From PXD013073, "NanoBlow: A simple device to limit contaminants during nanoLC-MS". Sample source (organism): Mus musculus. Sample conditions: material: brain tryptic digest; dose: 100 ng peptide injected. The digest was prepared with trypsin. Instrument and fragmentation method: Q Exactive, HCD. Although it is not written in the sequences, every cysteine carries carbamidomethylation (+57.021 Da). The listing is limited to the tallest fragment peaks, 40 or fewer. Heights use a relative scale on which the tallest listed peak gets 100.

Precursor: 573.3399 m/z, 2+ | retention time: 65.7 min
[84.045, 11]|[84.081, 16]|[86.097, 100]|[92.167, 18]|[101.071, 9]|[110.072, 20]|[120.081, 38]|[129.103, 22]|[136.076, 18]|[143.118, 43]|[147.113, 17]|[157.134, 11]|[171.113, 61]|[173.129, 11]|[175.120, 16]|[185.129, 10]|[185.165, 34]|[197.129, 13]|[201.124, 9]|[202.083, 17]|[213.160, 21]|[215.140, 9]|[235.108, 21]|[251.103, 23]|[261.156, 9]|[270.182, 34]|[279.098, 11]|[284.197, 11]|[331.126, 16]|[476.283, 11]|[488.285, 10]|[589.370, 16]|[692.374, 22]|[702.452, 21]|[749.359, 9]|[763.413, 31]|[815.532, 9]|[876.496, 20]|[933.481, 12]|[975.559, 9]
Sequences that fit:
1) AVVLAGFGGLNK, 99%
Formula: C53H88N14O14 | Calculated mass: 1144.6604 Da | Mass error: +4.2 ppm | Share of listed intensity explained: 64% | Backbone bonds with an ion: 7 of 11 | Organism: Mus musculus | Precursor neutral mass: 1144.665 Da | Stretches of unproven order: A1-V2, G6-F7, G8-L10
Peak annotations:
- imm K-NH3, 84.08
- imm L/I, 86.10
- imm F, 120.08
- y1-H2O, 129.10
- a2, 143.12
- y1, 147.11
- internal LA-CO, 157.13
- b2, 171.11
- internal LA, 185.13
- internal VL-CO, 185.17
- internal VL, 213.16
- y2, 261.16
- b3, 270.18
- internal VLA, 284.20
- y5, 488.29
- y7, 692.37
- y8, 763.41
- y9, 876.50
- y10, 975.56